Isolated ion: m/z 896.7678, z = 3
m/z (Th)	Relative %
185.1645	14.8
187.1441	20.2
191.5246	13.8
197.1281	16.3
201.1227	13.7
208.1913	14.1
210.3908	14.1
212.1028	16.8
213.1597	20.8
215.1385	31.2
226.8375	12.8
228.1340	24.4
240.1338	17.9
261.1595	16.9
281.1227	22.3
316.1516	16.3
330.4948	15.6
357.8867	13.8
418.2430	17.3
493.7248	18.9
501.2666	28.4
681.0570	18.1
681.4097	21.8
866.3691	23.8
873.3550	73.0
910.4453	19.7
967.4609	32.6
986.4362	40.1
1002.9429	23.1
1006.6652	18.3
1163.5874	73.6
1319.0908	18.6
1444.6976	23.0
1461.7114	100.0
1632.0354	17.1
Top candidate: HYDPTMAGIVAAPGGSPVGSFQMIER [60%]
Precursor neutral mass: 2687.282 Da
Peaks accounted for: {"internal-IV-28": 185.16, "internal-PV": 197.13, "internal-PGG": 212.10, "internal-IV": 213.16, "internal-AAP": 240.13, "b(9)^2+": 493.72, "b(8)": 873.36, "y(7)": 910.45, "y(8)": 967.46, "b(9)": 986.44, "y(10)": 1163.59, "y(14)-17": 1444.70, "y(14)": 1461.71}

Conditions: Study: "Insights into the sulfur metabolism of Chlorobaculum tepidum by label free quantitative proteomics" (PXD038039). organism=Chlorobaculum tepidum TLS. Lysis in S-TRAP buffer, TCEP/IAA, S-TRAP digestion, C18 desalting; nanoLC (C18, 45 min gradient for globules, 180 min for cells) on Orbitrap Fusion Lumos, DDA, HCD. Recorded for this sample: material: whole cell lysate; time: 20 hours post incubation. For digestion, trypsin was used. Method used for fragmentation: HCD.